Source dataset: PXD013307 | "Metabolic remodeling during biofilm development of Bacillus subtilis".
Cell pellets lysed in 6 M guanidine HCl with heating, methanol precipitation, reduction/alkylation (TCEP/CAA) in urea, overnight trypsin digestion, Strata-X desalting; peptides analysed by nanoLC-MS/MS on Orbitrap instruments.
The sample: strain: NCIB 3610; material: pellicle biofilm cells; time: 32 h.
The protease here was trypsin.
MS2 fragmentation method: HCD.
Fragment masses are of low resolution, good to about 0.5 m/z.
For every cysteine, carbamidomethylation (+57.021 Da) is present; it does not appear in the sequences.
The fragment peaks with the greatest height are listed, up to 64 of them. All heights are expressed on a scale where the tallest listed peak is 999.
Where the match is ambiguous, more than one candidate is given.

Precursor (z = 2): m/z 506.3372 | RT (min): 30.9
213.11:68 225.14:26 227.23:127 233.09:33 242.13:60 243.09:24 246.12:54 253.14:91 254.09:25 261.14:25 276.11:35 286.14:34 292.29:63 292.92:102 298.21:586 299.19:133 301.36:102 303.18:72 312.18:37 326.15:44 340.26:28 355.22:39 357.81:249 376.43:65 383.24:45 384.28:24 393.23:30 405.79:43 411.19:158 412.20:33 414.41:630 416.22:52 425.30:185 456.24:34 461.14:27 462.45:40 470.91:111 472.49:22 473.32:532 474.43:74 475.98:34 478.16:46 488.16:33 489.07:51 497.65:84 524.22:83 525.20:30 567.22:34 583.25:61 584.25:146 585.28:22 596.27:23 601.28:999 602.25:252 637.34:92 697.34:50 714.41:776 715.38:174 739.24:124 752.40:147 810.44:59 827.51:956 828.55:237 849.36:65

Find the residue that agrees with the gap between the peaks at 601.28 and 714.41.
Peak-to-peak difference 113.13; matches leucine or isoleucine (L/I), residue mass 113.08.

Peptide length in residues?
Residue count: 9.

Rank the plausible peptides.
AILIQGIKR
Confidence: 99%

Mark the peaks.
286.14 -> y2-NH3, 298.21 -> b3, 301.36 -> y5++, 303.18 -> y2, 357.81 -> y6++, 383.24 -> a4, 393.23 -> b4-H2O, 411.19 -> b4, 412.20 -> b4 isotope, 414.41 -> y7++, 416.22 -> y3, 456.24 -> y4-NH3, 470.91 -> y8++, 473.32 -> y4, 474.43 -> y4 isotope, 584.25 -> y5-NH3, 585.28 -> y5-NH3 isotope, 596.27 -> b6, 601.28 -> y5, 602.25 -> y5 isotope, 714.41 -> y6, 715.38 -> y6 isotope, 810.44 -> y7-NH3, 827.51 -> y7, 828.55 -> y7 isotope

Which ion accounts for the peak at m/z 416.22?
m/z 416.22 = y3; the last 3 residues (IKR), charge 1+.

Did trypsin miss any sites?
1: after K8.

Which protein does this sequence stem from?
Uncharacterized methyltransferase YcgJ (ycgJ, O31474), residues 245 to 253.